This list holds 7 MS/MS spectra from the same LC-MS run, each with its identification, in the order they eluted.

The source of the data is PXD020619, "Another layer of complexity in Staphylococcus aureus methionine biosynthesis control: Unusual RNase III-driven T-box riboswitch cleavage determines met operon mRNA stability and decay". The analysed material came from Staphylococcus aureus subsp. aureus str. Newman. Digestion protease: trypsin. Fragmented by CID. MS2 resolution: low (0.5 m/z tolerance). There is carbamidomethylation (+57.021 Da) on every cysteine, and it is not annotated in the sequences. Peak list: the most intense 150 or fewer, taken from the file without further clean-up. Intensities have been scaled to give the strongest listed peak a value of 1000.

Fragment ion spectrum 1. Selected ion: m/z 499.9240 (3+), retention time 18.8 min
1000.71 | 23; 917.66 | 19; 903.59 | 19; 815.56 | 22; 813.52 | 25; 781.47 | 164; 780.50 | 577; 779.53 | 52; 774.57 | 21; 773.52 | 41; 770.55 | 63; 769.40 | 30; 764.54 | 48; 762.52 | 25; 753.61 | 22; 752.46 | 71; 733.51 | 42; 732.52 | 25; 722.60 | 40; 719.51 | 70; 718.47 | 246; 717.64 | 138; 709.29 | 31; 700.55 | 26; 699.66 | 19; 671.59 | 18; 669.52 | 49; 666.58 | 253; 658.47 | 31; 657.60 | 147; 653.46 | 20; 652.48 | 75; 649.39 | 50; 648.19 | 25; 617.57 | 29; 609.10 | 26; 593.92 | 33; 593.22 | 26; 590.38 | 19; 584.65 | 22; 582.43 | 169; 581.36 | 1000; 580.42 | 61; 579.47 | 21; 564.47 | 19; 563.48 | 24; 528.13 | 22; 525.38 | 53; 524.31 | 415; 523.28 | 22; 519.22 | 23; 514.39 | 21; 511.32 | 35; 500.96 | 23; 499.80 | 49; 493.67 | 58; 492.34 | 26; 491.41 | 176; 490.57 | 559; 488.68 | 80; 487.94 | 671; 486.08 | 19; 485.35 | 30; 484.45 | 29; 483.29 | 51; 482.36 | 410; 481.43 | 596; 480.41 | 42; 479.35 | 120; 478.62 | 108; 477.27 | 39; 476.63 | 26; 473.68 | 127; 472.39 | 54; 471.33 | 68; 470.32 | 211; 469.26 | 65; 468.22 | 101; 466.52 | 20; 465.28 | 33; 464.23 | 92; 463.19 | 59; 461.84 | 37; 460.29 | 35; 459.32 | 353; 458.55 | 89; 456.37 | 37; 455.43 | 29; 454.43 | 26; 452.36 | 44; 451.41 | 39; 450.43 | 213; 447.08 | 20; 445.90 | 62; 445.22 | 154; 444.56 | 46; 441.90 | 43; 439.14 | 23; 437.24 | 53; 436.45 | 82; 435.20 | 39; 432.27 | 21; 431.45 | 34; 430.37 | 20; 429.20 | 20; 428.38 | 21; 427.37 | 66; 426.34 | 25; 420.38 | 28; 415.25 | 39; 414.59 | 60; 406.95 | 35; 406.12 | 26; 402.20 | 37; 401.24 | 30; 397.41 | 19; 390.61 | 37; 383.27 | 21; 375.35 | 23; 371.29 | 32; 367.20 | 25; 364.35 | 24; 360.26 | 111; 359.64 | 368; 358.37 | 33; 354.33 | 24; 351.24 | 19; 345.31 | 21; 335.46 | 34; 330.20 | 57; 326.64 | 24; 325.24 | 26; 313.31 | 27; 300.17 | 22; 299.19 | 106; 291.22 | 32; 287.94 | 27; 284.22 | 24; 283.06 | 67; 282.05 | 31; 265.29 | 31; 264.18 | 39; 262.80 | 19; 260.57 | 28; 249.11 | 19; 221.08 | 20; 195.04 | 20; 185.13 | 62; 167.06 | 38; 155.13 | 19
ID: R(+10.01)PYAPGQHGPNQR(+10.01)
Confidence in the match: high, 99%
Share of listed intensity explained: 43%
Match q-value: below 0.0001
Precursor neutral mass: 1496.750 Da
Residues the ladder does not order: Y3-P5, P10-N11
Peak identities:
y1+ 185.13
y2+ 313.31
y4+ 524.31
y5+ 581.36
y6+ 718.47
y6++ 359.64
y8+ 903.59
y12++ 666.58
b2+ 264.18
b6+ 652.48
b7+ 780.50
b8++ 459.32
b9++ 487.94
b12++ 657.60
b8-H2O++ 450.43
a4+ 470.32
y4+ iso1 525.38
y5+ iso1 582.43
b6+ iso1 653.46
y6+ iso1 719.51
b7+ iso1 781.47

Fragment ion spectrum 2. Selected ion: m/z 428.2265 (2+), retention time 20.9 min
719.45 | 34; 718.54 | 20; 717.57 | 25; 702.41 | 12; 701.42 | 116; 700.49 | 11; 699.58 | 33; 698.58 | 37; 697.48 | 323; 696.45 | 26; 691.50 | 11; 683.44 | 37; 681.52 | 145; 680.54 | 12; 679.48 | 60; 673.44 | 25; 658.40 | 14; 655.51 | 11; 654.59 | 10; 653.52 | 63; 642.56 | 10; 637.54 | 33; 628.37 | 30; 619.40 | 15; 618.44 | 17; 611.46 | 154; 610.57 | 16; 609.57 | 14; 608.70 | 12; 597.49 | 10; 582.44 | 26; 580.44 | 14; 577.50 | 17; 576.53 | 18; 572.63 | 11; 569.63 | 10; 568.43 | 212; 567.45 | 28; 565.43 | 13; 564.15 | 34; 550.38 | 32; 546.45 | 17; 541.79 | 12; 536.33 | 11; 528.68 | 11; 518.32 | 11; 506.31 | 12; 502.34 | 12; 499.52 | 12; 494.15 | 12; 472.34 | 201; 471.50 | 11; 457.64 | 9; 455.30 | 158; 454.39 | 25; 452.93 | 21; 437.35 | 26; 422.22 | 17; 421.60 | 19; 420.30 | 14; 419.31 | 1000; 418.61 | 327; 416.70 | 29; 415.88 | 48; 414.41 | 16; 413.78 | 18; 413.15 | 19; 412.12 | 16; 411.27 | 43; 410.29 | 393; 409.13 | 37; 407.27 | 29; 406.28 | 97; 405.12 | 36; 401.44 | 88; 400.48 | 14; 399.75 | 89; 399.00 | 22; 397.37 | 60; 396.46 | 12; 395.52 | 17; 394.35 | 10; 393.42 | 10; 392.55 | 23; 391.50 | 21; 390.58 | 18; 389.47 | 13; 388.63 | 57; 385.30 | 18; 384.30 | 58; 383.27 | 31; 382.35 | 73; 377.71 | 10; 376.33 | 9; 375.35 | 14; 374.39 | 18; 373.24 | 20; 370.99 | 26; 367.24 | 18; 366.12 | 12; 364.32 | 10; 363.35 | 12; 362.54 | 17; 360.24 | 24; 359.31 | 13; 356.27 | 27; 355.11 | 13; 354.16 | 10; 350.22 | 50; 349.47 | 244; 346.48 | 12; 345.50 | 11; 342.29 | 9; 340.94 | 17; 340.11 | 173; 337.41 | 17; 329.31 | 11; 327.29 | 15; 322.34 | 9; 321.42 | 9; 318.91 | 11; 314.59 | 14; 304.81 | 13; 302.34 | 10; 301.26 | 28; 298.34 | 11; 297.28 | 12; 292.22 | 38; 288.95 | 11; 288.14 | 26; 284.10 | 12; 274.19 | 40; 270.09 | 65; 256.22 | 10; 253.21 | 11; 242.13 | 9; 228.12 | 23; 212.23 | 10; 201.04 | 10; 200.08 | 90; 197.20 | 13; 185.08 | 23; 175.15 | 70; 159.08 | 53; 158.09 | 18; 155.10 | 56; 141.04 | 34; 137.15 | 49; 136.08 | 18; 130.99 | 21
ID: GTELYHK(+8.01)
Confidence in the match: high, 99%
Share of listed intensity explained: 38%
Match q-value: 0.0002
Precursor neutral mass: 854.438 Da
Residues the ladder does not order: none
Peak identities:
y2+ 292.22
y3+ 455.30
y4+ 568.43
y5+ 697.48
y5++ 349.47
y6++ 399.75
b2+ 159.08
b3+ 288.14
b6+ 701.42
y1-H2O+ 137.15
y3-H2O+ 437.35
y5-H2O+ 679.48
b3-H2O+ 270.09
b6-H2O+ 683.44
precursor-H2O++ 419.31
y5-H2O+ iso1 680.54
y5+ iso1 698.58
b6+ iso1 702.41

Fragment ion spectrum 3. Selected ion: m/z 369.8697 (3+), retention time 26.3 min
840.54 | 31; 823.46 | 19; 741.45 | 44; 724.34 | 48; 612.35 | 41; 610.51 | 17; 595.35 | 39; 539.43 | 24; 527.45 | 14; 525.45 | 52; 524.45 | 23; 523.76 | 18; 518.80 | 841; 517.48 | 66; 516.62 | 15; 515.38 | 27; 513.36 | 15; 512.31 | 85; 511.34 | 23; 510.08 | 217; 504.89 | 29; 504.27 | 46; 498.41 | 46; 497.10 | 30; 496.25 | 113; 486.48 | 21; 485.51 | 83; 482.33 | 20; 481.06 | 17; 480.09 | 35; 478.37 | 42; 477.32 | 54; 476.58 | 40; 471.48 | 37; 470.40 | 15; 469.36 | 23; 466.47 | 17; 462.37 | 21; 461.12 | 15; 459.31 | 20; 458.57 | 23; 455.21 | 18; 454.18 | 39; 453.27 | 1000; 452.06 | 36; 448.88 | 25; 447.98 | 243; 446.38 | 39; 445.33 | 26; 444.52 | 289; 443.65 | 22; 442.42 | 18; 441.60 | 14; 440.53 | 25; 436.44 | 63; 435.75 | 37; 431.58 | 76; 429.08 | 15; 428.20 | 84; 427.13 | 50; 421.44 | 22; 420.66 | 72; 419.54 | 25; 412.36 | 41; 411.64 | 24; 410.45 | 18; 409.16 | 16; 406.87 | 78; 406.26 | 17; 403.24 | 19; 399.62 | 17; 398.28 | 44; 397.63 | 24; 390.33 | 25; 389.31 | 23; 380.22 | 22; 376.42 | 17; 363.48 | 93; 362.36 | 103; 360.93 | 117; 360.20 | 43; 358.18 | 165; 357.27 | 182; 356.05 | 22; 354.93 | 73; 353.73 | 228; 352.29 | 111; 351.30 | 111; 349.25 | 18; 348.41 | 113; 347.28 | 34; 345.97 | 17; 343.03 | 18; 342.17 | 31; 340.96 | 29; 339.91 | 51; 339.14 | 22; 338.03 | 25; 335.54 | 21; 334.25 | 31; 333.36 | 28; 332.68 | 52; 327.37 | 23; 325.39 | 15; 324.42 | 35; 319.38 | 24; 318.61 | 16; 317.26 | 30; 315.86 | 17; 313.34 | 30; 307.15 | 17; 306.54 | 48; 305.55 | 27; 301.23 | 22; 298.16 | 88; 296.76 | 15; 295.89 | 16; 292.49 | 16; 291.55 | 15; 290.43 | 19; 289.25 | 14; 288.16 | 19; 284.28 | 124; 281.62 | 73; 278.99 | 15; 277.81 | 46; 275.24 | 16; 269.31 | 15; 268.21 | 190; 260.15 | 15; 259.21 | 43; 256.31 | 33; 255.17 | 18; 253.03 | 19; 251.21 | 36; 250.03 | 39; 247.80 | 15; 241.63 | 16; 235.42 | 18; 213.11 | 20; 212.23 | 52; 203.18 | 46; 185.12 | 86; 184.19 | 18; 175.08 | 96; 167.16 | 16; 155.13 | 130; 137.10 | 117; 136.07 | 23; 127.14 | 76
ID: AMR(+10.01)ENEVIK(+8.01)
Confidence in the match: high, 99%
Share of listed intensity explained: 35%
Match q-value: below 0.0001
Precursor neutral mass: 1106.587 Da
Residues the ladder does not order: R3-N5, E6-V7
Peak identities:
y1+ 155.13
y2+ 268.21
y4+ 496.25
y7++ 453.27
y8++ 518.80
b2+ 203.18
b5+ 612.35
y1-H2O+ 137.10
b3-H2O+ 351.30
b3-NH3+ 352.29
b6-H2O++ 362.36
a2+ 175.08
b2-H2O+ or b3++ 185.12
y4+ iso1 497.10

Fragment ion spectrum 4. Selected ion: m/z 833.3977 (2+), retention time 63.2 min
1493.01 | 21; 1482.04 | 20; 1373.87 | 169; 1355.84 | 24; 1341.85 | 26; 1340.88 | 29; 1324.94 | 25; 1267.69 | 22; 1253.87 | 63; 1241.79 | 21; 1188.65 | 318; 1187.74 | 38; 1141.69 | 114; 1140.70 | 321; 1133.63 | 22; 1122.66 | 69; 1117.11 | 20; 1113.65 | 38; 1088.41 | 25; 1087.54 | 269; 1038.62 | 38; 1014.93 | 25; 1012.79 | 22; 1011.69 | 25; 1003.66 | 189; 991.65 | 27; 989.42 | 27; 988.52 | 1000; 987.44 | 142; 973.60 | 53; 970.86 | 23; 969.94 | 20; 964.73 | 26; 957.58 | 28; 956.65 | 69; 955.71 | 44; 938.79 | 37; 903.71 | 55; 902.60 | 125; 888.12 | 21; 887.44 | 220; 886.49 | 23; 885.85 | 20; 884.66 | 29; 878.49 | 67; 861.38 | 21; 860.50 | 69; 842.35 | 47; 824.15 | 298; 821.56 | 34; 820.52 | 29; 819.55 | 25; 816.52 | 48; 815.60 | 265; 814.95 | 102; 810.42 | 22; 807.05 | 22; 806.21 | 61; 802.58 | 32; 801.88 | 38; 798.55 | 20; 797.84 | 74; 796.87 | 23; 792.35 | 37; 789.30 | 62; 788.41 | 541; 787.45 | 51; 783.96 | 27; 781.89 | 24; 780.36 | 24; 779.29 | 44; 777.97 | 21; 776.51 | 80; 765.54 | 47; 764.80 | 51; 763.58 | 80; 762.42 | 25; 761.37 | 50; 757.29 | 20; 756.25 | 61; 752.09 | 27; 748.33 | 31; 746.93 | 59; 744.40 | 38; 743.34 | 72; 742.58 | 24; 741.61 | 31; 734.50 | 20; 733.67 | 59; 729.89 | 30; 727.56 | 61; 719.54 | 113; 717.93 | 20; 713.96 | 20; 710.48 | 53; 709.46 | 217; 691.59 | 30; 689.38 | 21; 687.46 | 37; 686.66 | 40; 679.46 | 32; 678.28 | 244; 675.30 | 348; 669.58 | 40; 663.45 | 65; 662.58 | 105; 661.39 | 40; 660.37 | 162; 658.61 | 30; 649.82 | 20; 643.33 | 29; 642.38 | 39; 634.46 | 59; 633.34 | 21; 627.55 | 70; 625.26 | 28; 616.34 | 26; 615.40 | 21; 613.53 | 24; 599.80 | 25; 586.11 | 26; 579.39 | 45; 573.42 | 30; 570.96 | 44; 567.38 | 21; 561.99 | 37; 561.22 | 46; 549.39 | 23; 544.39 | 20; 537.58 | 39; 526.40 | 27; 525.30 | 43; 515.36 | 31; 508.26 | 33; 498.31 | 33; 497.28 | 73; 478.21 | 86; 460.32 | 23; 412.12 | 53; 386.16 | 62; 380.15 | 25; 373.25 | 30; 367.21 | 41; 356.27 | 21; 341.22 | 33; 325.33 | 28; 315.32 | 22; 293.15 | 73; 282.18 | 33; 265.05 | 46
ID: YEGQTVTVLCEGSSK(+8.01)
Confidence in the match: high, 99%
Share of listed intensity explained: 43%
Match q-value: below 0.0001
Precursor neutral mass: 1664.781 Da
Residues the ladder does not order: Y1-E2, G3-Q4, E11-K15
Peak identities:
y5+ 515.36
y6+ 675.30
y7+ 788.41
y8+ 887.44
y9+ 988.52
y10+ 1087.54
y11+ 1188.65
y13+ 1373.87
b2+ 293.15
b4+ 478.21
b6+ 678.28
b7+ 779.29
b8+ 878.49
y5-H2O+ 497.28
b5-H2O+ 561.22
b6-H2O+ 660.37
b7-H2O+ 761.37
b8-H2O+ 860.50
b9-H2O+ 973.60
b10-H2O+ 1133.63
precursor-H2O++ 824.15
b6+ iso1 679.46
b7+ iso1 780.36
y7+ iso1 789.30
y9+ iso1 989.42
y10+ iso1 1088.41

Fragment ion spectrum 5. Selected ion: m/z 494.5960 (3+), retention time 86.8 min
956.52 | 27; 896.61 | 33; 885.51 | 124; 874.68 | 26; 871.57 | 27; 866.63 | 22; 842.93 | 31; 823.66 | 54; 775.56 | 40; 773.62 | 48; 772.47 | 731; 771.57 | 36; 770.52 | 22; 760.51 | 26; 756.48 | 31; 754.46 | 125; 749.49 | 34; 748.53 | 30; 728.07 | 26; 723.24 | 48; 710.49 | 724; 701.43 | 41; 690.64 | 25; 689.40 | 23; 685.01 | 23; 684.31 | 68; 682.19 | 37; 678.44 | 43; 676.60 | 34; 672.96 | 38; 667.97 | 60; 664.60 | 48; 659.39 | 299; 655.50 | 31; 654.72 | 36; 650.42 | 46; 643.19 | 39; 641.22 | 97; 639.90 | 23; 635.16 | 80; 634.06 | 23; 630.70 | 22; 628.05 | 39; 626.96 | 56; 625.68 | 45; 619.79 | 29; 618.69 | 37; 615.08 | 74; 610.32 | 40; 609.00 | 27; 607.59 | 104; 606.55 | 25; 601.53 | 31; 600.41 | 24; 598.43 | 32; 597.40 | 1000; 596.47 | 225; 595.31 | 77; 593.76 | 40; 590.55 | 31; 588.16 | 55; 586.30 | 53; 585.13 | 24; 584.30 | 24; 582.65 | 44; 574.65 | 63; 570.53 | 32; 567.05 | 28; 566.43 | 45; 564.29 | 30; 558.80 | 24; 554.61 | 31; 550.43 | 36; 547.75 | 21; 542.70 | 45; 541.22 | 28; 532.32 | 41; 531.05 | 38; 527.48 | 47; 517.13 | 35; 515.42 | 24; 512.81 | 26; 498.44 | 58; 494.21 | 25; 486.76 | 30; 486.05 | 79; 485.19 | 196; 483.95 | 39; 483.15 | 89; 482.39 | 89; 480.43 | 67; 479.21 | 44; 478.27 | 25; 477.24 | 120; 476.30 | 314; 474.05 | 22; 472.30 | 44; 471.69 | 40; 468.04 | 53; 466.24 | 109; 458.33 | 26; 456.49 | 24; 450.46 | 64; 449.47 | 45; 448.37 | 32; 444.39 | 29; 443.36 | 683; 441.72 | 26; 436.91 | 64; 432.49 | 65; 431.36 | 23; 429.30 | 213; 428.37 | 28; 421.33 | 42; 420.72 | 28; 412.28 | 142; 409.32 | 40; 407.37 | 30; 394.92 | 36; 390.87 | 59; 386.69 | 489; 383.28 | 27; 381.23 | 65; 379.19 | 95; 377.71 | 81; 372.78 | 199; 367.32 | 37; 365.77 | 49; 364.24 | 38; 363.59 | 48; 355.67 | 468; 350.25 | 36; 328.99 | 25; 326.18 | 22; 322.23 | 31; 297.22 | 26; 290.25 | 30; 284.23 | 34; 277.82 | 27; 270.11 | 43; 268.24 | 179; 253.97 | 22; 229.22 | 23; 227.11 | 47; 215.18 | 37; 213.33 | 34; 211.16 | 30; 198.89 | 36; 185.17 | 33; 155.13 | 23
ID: NDM(+15.99)R(+10.01)QTLSEILK(+8.01)
Confidence in the match: high, 98%
Share of listed intensity explained: 40%
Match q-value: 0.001
Precursor neutral mass: 1480.766 Da
Residues the ladder does not order: N1-T6, S8-I10
Peak identities:
y1+ 155.13
y2+ 268.24
y5+ 597.40
y6+ 710.49
y6++ 355.67
b6+ 772.47
b6++ 386.69
b7+ 885.51
b7++ 443.36
b10++ 607.59
b6-H2O++ 377.71
y5+ iso1 598.43
b6+ iso1 773.62

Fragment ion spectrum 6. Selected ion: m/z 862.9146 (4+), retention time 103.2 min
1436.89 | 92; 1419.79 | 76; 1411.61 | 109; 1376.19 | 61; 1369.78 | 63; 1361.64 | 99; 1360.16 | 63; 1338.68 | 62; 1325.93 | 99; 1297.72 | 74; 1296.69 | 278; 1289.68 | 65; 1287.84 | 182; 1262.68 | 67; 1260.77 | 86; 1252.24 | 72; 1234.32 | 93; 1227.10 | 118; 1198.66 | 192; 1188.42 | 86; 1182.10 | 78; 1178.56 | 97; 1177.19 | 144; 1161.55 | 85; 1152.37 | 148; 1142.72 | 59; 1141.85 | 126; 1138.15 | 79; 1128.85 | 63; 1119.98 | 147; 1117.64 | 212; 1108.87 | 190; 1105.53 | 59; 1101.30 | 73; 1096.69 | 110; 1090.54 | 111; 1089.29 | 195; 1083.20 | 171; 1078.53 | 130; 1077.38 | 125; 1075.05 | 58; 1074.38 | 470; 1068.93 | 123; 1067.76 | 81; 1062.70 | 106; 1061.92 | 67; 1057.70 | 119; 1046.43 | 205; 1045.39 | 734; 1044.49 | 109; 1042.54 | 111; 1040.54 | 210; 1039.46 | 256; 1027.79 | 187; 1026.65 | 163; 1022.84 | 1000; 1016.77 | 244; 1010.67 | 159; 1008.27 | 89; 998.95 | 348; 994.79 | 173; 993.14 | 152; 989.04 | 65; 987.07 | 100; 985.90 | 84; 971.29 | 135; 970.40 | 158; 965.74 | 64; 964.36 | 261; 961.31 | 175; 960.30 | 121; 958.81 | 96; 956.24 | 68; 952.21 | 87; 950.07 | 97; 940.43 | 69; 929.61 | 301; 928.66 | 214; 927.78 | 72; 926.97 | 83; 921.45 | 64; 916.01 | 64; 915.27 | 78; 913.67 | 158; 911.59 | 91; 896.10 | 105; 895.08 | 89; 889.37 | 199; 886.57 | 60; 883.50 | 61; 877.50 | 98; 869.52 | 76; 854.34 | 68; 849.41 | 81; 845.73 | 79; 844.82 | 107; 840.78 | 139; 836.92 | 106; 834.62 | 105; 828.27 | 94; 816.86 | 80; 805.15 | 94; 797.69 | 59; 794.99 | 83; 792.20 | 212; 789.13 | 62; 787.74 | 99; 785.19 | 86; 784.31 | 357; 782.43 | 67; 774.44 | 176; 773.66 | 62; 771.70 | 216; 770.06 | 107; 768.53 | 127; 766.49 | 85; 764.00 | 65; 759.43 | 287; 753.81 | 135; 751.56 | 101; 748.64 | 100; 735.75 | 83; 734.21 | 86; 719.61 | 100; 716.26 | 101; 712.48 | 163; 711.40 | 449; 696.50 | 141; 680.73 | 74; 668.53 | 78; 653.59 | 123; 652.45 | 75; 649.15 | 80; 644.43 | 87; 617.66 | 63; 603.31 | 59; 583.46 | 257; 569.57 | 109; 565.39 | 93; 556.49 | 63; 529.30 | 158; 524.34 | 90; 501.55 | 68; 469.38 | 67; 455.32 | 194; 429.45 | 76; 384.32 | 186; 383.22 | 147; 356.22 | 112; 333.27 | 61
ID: EVSPEELAQLTQQGGNHSAEQSAQAFQQAAQR(+10.01)
Confidence in the match: fairly high, 90%
Share of listed intensity explained: 22%
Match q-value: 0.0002
Precursor neutral mass: 3447.629 Da
Residues the ladder does not order: E1-V2, P4-L7, A8-L10, T11-Q12, G14-A19, E20-A23, A25-F26, A30-R32
Peak identities:
y3+ 384.32
y4+ 455.32
y5+ 583.46
y6+ 711.40
y8+ 929.61
y9+ 1057.70
y19++ 998.95
y20++ 1062.70
y22++ 1177.19
y29+++ 1045.39
y30+++ 1074.38
b7+ 784.31
b10+ 1096.69
b19++ 989.04
b24++ 1260.77
b26++ 1369.78
b21++ or y21-H2O++ 1117.64
y6+ iso1 712.48
b7+ iso1 785.19

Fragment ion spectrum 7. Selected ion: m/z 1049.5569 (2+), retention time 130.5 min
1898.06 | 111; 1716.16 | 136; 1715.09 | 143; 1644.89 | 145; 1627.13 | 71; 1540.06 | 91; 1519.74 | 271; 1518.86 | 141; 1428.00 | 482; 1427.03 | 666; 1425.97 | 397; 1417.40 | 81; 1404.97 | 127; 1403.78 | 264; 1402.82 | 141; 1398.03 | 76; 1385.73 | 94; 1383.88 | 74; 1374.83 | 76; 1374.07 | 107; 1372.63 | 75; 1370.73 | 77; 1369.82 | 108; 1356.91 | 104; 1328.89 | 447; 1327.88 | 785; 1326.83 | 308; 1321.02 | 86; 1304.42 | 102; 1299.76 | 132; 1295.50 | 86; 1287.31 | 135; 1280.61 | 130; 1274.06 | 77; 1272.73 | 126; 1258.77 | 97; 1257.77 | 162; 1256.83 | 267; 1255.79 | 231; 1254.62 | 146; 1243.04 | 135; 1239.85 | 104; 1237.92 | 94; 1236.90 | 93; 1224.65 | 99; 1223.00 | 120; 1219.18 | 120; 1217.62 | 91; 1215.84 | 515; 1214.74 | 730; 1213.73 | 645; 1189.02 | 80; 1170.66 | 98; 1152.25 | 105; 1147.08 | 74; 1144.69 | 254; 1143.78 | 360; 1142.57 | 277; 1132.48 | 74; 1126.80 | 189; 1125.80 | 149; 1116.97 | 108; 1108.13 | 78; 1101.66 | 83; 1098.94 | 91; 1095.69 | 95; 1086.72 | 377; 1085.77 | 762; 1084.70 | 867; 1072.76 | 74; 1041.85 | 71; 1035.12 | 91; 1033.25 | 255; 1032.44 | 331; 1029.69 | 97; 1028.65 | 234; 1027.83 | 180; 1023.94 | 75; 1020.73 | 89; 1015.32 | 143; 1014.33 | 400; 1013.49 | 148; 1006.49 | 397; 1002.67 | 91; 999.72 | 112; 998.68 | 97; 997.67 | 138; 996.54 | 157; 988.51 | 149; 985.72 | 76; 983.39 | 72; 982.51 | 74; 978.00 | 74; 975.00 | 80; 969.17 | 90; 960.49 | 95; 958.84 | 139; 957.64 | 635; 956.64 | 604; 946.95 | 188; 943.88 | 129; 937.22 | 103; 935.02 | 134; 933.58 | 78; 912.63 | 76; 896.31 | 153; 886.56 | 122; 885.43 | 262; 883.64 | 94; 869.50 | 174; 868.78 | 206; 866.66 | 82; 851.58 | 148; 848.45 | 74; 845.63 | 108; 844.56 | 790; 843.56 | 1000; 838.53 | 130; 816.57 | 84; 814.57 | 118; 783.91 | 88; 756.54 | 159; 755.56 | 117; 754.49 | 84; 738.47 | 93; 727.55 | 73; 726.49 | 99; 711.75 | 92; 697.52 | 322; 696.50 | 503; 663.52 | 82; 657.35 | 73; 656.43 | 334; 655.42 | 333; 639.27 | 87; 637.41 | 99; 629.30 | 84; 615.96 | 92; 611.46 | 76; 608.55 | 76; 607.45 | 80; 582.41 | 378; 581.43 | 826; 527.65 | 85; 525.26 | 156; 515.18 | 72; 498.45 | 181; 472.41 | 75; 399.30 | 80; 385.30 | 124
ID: EQTSNIVIEGAIFDPVSIR(+10.01)
Confidence in the match: high, 99%
Share of listed intensity explained: 27%
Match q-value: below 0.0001
Precursor neutral mass: 2097.099 Da
Residues the ladder does not order: E1-I6, G10-A11, P15-V16, S17-R19
Peak identities:
y3+ 385.30
y5+ 581.43
y6+ 696.50
y7+ 843.56
y8+ 956.64
y10+ 1084.70
y11+ 1213.73
y11++ 607.45
y12+ 1326.83
y13+ 1425.97
b8+ 885.43
b11+ 1142.57
b12+ 1255.79
b13+ 1402.82
b6-H2O+ 655.42
b6-NH3+ 656.43
b7-H2O+ 754.49
b9-H2O+ 996.54
b13-NH3+ 1385.73
y5+ iso1 582.41
b6-NH3+ iso1 657.35
b8+ iso1 886.56